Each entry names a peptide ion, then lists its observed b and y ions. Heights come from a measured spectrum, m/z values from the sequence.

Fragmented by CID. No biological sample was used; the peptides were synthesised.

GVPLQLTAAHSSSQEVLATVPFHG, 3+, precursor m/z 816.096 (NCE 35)
m=229.113 i=1 [y4²⁺]
m=254.150 i=1 [b3]
m=329.171 i=4 [y6²⁺]
m=360.167 i=23 [y3]
m=367.234 i=12 [b4]
m=421.232 i=14 [y8²⁺]
m=457.219 i=1000 [y4]
m=495.293 i=15 [b5]
m=535.287 i=19 [y10²⁺]
m=538.298 i=20 [b11²⁺]
m=556.288 i=427 [y5]
m=581.814 i=20 [b12²⁺]
m=599.317 i=22 [y11²⁺]
m=608.377 i=36 [b6]
m=625.330 i=17 [b13²⁺]
m=642.833 i=14 [y12²⁺]
m=657.336 i=609 [y6]
m=686.349 i=37 [y13²⁺]
m=689.360 i=43 [b14²⁺]
m=709.424 i=62 [b7]
m=728.373 i=688 [y7]
m=729.865 i=233 [y14²⁺]
m=753.881 i=509 [b15²⁺]
m=780.461 i=64 [b8]
m=798.394 i=342 [y15²⁺]
m=803.415 i=993 [b16²⁺]
m=833.913 i=14 [y16²⁺]
m=841.457 i=559 [y8]
m=851.499 i=80 [b9]
m=919.955 i=38 [y18²⁺]
m=940.525 i=78 [y9]
m=946.000 i=807 [b19²⁺]
m=976.497 i=48 [y19²⁺]
m=988.557 i=45 [b10]
m=1040.526 i=34 [y20²⁺]
m=1069.568 i=28 [y10]
m=1075.589 i=7 [b11]
m=1097.069 i=9 [y21²⁺]
m=1117.594 i=18 [b22²⁺]
m=1162.621 i=22 [b12]
m=1186.124 i=1 [b23²⁺]
m=1195.129 i=6 [y23²⁺]
m=1197.626 i=5 [y11]
m=1249.654 i=11 [b13]
m=1284.658 i=5 [y12]
m=1371.690 i=7 [y13]
m=1377.712 i=5 [b14]
m=1506.755 i=11 [b15]
m=1605.823 i=11 [b16]
m=1737.855 i=1 [y17]
m=1890.992 i=1 [b19]

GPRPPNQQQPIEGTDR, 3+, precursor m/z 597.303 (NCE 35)
m=175.119 i=7 [y1]
m=196.100 i=3 [y3²⁺]
m=204.621 i=2 [b4²⁺]
m=224.611 i=1 [y4²⁺]
m=253.148 i=2 [b5²⁺]
m=289.132 i=2 [y5²⁺]
m=290.146 i=10 [y2]
m=310.169 i=16 [b6²⁺]
m=311.183 i=74 [b3]
m=374.198 i=72 [b7²⁺]
m=391.194 i=12 [y3]
m=394.201 i=422 [y7²⁺]
m=408.235 i=8 [b4]
m=438.228 i=272 [b8²⁺]
m=448.215 i=121 [y4]
m=458.230 i=50 [y8²⁺]
m=502.257 i=906 [b9²⁺]
m=505.288 i=17 [b5]
m=522.259 i=61 [y9²⁺]
m=550.783 i=74 [b10²⁺]
m=577.258 i=261 [y5]
m=586.289 i=241 [y10²⁺]
m=607.325 i=133 [b11²⁺]
m=619.331 i=72 [b6]
m=643.310 i=4 [y11²⁺]
m=671.847 i=149 [b12²⁺]
m=690.342 i=50 [y6]
m=700.357 i=18 [b13²⁺]
m=740.363 i=163 [y13²⁺]
m=747.390 i=108 [b7]
m=750.881 i=32 [b14²⁺]
m=787.394 i=1000 [y7]
m=808.395 i=46 [b15²⁺]
m=818.414 i=25 [y14²⁺]
m=875.448 i=66 [b8]
m=915.453 i=128 [y8]
m=1003.507 i=146 [b9]
m=1043.512 i=30 [y9]

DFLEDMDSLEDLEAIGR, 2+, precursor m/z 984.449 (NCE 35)
m=345.224 i=126 [y3]
m=376.187 i=68 [b3]
m=416.262 i=379 [y4]
m=505.229 i=103 [b4]
m=508.275 i=35 [y9²⁺]
m=545.304 i=324 [y5]
m=609.304 i=39 [y11²⁺]
m=620.256 i=170 [b5]
m=658.388 i=220 [y6]
m=732.338 i=24 [y13²⁺]
m=751.297 i=190 [b6]
m=773.415 i=418 [y7]
m=853.401 i=373 [y15²⁺]
m=866.324 i=165 [b7]
m=902.458 i=720 [y8]
m=926.935 i=71 [y16²⁺]
m=953.356 i=321 [b8]
m=1015.542 i=295 [y9]
m=1066.440 i=287 [b9]
m=1102.574 i=442 [y10]
m=1195.482 i=219 [b10]
m=1217.601 i=511 [y11]
m=1310.509 i=132 [b11]
m=1348.641 i=167 [y12]
m=1423.593 i=308 [b12]
m=1463.668 i=273 [y13]
m=1552.636 i=385 [b13]
m=1592.711 i=130 [y14]
m=1623.673 i=307 [b14]
m=1736.757 i=1000 [b15]
m=1793.779 i=66 [b16]

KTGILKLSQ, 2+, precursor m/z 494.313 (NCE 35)
m=147.076 i=71 [y1]
m=230.150 i=75 [b2]
m=234.108 i=173 [y2]
m=238.147 i=1 [y4²⁺]
m=257.173 i=1 [b5²⁺]
m=287.171 i=7 [b3]
m=321.221 i=3 [b6²⁺]
m=347.193 i=60 [y3]
m=351.231 i=7 [y6²⁺]
m=377.763 i=10 [b7²⁺]
m=400.255 i=94 [b4]
m=421.279 i=55 [b8²⁺]
m=430.266 i=76 [y8²⁺]
m=475.287 i=174 [y4]
m=513.340 i=123 [b5]
m=588.372 i=345 [y5]
m=641.434 i=141 [b6]
m=701.456 i=51 [y6]
m=754.519 i=154 [b7]
m=758.477 i=580 [y7]
m=841.551 i=372 [b8]
m=859.525 i=1000 [y8]

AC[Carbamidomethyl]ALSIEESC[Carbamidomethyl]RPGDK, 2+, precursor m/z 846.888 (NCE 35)
m=262.140 i=9 [y2]
m=303.112 i=164 [b3]
m=319.161 i=10 [y3]
m=410.193 i=7 [y7²⁺]
m=416.196 i=264 [b4]
m=416.214 i=264 [y4]
m=474.714 i=7 [y8²⁺]
m=503.228 i=34 [b5]
m=539.235 i=18 [y9²⁺]
m=572.315 i=127 [y5]
m=616.312 i=46 [b6]
m=639.284 i=162 [b11²⁺]
m=639.293 i=162 [y11²⁺]
m=695.835 i=168 [y12²⁺]
m=716.321 i=17 [b13²⁺]
m=731.354 i=266 [y13²⁺]
m=732.346 i=257 [y6]
m=745.355 i=42 [b7]
m=773.835 i=65 [b14²⁺]
m=811.369 i=104 [y14²⁺]
m=819.378 i=409 [y7]
m=874.398 i=25 [b8]
m=948.420 i=365 [y8]
m=961.430 i=14 [b9]
m=1077.463 i=689 [y9]
m=1121.460 i=8 [b10]
m=1190.547 i=317 [y10]
m=1277.561 i=1000 [b11]
m=1277.579 i=1000 [y11]
m=1374.614 i=5 [b12]
m=1390.663 i=87 [y12]
m=1431.635 i=26 [b13]
m=1461.700 i=80 [y13]
m=1546.662 i=212 [b14]

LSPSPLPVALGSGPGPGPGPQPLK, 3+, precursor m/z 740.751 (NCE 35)
m=243.158 i=8 [y4²⁺]
m=260.197 i=8 [y2]
m=298.176 i=6 [b3]
m=320.195 i=1 [y6²⁺]
m=357.250 i=66 [y3]
m=368.721 i=46 [y7²⁺]
m=385.208 i=22 [b4]
m=397.232 i=11 [y8²⁺]
m=445.758 i=88 [y9²⁺]
m=482.261 i=8 [b5]
m=485.308 i=3 [y4]
m=522.795 i=290 [y11²⁺]
m=551.306 i=147 [y12²⁺]
m=582.361 i=60 [y5]
m=595.345 i=304 [b6]
m=623.333 i=1000 [y14²⁺]
m=639.382 i=53 [y6]
m=679.875 i=185 [y15²⁺]
m=715.394 i=276 [y16²⁺]
m=736.435 i=5 [y7]
m=764.928 i=28 [y17²⁺]
m=791.466 i=123 [b8]
m=793.457 i=24 [y8]
m=862.503 i=124 [b9]
m=869.996 i=49 [y19²⁺]
m=890.509 i=195 [y9]
m=947.531 i=34 [y10]
m=962.039 i=32 [y21²⁺]
m=975.587 i=288 [b10]
m=1032.609 i=37 [b11]
m=1044.584 i=125 [y11]
m=1054.081 i=9 [y23²⁺]
m=1101.605 i=21 [y12]
m=1119.641 i=47 [b12]
m=1176.662 i=96 [b13]
m=1188.637 i=5 [y13]
m=1245.659 i=19 [y14]
m=1273.715 i=5 [b14]
m=1330.737 i=23 [b15]

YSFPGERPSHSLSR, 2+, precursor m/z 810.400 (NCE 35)
m=251.103 i=17 [b2]
m=262.151 i=21 [y2]
m=375.235 i=31 [y3]
m=392.209 i=23 [y7²⁺]
m=398.171 i=63 [b3]
m=419.198 i=1 [b7²⁺]
m=462.267 i=147 [y4]
m=467.725 i=22 [b8²⁺]
m=470.260 i=480 [y8²⁺]
m=495.224 i=22 [b4]
m=511.241 i=12 [b9²⁺]
m=534.781 i=26 [y9²⁺]
m=552.245 i=10 [b5]
m=563.292 i=28 [y10²⁺]
m=579.770 i=39 [b10²⁺]
m=599.326 i=107 [y5]
m=611.818 i=275 [y11²⁺]
m=623.286 i=93 [b11²⁺]
m=679.828 i=47 [b12²⁺]
m=681.288 i=42 [b6]
m=685.352 i=193 [y12²⁺]
m=686.358 i=71 [y6]
m=723.344 i=131 [b13²⁺]
m=728.868 i=58 [y13²⁺]
m=783.411 i=1000 [y7]
m=837.389 i=331 [b7]
m=934.442 i=14 [b8]
m=939.512 i=66 [y8]
m=1021.474 i=48 [b9]
m=1068.554 i=13 [y9]
m=1125.576 i=8 [y10]
m=1158.533 i=108 [b10]
m=1222.629 i=22 [y11]
m=1245.565 i=40 [b11]
m=1358.649 i=57 [b12]
m=1369.697 i=4 [y12]
m=1445.681 i=136 [b13]
m=1456.729 i=1 [y13]

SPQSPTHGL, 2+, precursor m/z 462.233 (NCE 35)
m=132.102 i=1 [y1]
m=185.092 i=134 [b2]
m=189.123 i=52 [y2]
m=214.119 i=1 [y4²⁺]
m=262.645 i=279 [y5²⁺]
m=306.161 i=5 [y6²⁺]
m=313.151 i=76 [b3]
m=326.182 i=111 [y3]
m=368.175 i=156 [b7²⁺]
m=370.190 i=235 [y7²⁺]
m=396.685 i=188 [b8²⁺]
m=400.183 i=255 [b4]
m=418.717 i=783 [y8²⁺]
m=427.230 i=65 [y4]
m=497.235 i=7 [b5]
m=524.283 i=669 [y5]
m=598.283 i=40 [b6]
m=611.315 i=1000 [y6]
m=735.342 i=64 [b7]
m=739.373 i=258 [y7]
m=792.363 i=7 [b8]
m=836.426 i=5 [y8]

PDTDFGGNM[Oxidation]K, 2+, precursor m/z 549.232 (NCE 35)
m=213.087 i=418 [b2]
m=294.148 i=49 [y2]
m=314.135 i=199 [b3]
m=335.155 i=6 [y6²⁺]
m=408.191 i=52 [y3]
m=429.162 i=721 [b4]
m=443.192 i=17 [y8²⁺]
m=465.213 i=140 [y4]
m=500.706 i=19 [y9²⁺]
m=522.234 i=739 [y5]
m=576.230 i=231 [b5]
m=633.251 i=43 [b6]
m=669.302 i=974 [y6]
m=690.273 i=27 [b7]
m=784.329 i=341 [y7]
m=804.316 i=54 [b8]
m=885.377 i=1000 [y8]
m=951.351 i=58 [b9]
m=1000.404 i=338 [y9]

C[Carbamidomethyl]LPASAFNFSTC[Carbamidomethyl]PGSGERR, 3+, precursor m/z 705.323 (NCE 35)
m=274.122 i=46 [b2]
m=331.172 i=3 [y6²⁺]
m=331.220 i=3 [y2]
m=371.175 i=4 [b3]
m=442.212 i=7 [b4]
m=460.263 i=4 [y3]
m=510.238 i=3 [y9²⁺]
m=517.284 i=3 [y4]
m=529.244 i=5 [b5]
m=553.754 i=3 [y10²⁺]
m=600.281 i=8 [b6]
m=604.316 i=4 [y5]
m=661.338 i=11 [y6]
m=747.349 i=4 [b7]
m=757.844 i=12 [y13²⁺]
m=758.390 i=11 [y7]
m=793.362 i=16 [y14²⁺]
m=836.878 i=27 [y15²⁺]
m=861.392 i=1 [b8]
m=872.397 i=17 [y16²⁺]
m=918.421 i=4 [y8]
m=920.923 i=1000 [y17²⁺]
m=977.465 i=1 [y18²⁺]
m=1019.469 i=2 [y9]
m=1095.493 i=1 [b10]
m=1106.501 i=1 [y10]
m=1196.541 i=1 [b11]
m=1253.569 i=1 [y11]
m=1510.645 i=1 [b14]
m=1672.750 i=1 [y15]

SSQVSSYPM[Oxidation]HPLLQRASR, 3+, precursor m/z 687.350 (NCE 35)
m=245.148 i=1 [y4²⁺]
m=262.151 i=4 [y2]
m=303.130 i=59 [b3]
m=309.178 i=2 [y5²⁺]
m=333.188 i=3 [y3]
m=402.198 i=79 [b4]
m=422.262 i=3 [y7²⁺]
m=470.788 i=36 [y8²⁺]
m=489.230 i=23 [b5]
m=489.289 i=23 [y4]
m=539.317 i=16 [y9²⁺]
m=576.262 i=55 [b6]
m=609.266 i=6 [b11²⁺]
m=612.835 i=12 [y10²⁺]
m=617.348 i=26 [y5]
m=661.362 i=190 [y11²⁺]
m=665.808 i=44 [b12²⁺]
m=722.350 i=6 [b13²⁺]
m=730.432 i=1 [y6]
m=739.326 i=23 [b7]
m=742.893 i=154 [y12²⁺]
m=786.380 i=321 [b14²⁺]
m=786.409 i=321 [y13²⁺]
m=829.925 i=1000 [y14²⁺]
m=843.516 i=2 [y7]
m=864.430 i=3 [b15²⁺]
m=879.459 i=405 [y15²⁺]
m=940.569 i=4 [y8]
m=1120.473 i=6 [b10]
m=1330.610 i=2 [b12]

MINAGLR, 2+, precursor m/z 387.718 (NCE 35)
m=175.119 i=13 [y1]
m=245.132 i=297 [b2]
m=265.656 i=8 [y5²⁺]
m=288.203 i=10 [y2]
m=322.198 i=11 [y6²⁺]
m=345.224 i=104 [y3]
m=359.175 i=71 [b3]
m=416.262 i=92 [y4]
m=430.212 i=52 [b4]
m=487.233 i=5 [b5]
m=530.305 i=1000 [y5]
m=600.317 i=9 [b6]
m=643.389 i=119 [y6]